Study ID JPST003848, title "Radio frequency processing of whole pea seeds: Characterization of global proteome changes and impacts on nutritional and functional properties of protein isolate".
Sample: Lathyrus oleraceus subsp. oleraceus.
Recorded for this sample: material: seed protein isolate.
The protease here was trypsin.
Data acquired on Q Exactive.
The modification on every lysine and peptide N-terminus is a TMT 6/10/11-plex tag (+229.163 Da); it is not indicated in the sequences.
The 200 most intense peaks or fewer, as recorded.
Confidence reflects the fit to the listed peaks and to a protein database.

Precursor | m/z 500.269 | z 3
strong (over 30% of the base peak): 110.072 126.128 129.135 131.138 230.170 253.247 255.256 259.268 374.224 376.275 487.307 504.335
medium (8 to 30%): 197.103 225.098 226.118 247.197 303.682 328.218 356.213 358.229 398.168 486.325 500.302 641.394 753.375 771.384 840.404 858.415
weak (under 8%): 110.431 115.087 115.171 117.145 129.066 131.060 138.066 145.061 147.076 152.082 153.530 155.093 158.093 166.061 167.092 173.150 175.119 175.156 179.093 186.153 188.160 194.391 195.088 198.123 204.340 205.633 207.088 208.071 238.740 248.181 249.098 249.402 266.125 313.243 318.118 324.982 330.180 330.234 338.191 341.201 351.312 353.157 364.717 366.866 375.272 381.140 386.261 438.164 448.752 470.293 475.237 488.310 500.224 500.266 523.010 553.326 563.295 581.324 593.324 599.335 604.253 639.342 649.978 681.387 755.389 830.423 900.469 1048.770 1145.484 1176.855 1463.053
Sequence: QP[+15.9949]QGDSHQK
Confidence: 0.30
Marked peaks:
ion	m/z
y1+	376.275
y2+	504.335
y3+	641.394
y4++	364.717
y6+	900.469
b1+	358.229
b3+	599.335
b5+	771.384
b6+	858.415
y2-H2O+	486.325
y2-NH3+	487.307
b3-H2O+	581.324
b5-H2O+	753.375
b6-H2O+	840.404
a1+	330.234
a6+	830.423
SHQ internal	353.157
imm(H)	110.072
cleaved tag	230.170
reporter	126.128
reporter	129.135
reporter	131.138
y2-NH3+ iso1	488.310